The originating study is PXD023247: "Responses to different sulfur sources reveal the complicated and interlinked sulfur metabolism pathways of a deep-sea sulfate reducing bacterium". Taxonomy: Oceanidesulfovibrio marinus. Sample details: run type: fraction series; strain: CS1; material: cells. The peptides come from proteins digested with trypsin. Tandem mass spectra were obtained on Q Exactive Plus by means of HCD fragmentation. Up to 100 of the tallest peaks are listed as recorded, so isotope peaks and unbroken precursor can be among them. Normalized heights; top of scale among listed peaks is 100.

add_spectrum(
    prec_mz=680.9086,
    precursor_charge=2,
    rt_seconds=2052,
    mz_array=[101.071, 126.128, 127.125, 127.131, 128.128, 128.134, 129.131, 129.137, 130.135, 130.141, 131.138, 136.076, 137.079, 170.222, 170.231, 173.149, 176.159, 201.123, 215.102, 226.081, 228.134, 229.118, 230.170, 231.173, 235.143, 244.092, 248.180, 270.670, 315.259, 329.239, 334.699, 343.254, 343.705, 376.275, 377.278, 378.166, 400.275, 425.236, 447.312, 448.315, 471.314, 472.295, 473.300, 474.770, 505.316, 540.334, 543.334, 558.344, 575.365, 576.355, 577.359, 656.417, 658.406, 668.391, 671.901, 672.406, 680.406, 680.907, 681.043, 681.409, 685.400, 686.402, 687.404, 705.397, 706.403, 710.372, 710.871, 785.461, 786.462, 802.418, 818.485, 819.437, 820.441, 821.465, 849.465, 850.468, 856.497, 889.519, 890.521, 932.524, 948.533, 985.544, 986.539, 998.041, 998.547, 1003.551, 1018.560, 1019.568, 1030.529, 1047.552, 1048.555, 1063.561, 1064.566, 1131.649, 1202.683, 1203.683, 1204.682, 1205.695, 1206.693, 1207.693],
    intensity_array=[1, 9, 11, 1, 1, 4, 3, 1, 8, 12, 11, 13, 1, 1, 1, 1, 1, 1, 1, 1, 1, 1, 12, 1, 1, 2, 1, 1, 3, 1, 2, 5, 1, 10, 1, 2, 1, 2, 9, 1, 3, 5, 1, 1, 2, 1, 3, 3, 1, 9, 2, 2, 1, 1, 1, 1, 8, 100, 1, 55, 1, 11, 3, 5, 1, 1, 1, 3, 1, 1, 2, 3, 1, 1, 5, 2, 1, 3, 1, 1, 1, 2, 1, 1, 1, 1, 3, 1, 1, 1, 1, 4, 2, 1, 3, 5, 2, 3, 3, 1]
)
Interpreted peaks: 376.275: y1+, 505.316: y2+, 576.355: y3+, 705.397: y4+, 818.485: y5+, 889.519: y6+, 1018.560: y7+, 343.254: b1+, 472.295: b2+, 543.334: b3+, 656.417: b4+, 785.461: b5+, 856.497: b6+, 985.544: b7+, 558.344: y3-H2O+, 315.259: a1+, 671.901: precursor-H2O++, 680.907: precursor++, 230.170: intact tag, 126.128: tag reporter, 127.125: tag reporter, 127.131: tag reporter, 128.128: tag reporter, 128.134: tag reporter, 129.131: tag reporter, 129.137: tag reporter, 130.135: tag reporter, 130.141: tag reporter, 131.138: tag reporter, 231.173: intact tag isotope, 377.278: y1+ isotope, 473.300: b2+ isotope, 577.359: y3+ isotope, 672.406: precursor-H2O++ isotope, 681.409: precursor++ isotope, 706.403: y4+ isotope, 786.462: b5+ isotope, 890.521: y6+ isotope, 986.539: b7+ isotope, 1019.568: y7+ isotope
What it could be:
1) [TMT6plex]-IEALEAEK[TMT6plex] | 0.99
Chemical formula: C55[13C]8H107N11[15N]2O19; Theoretical neutral mass: 1359.8015 Da; Error: +0.8 ppm; Bond coverage: 7 of 7; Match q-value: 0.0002; Neutral mass: 1359.803 Da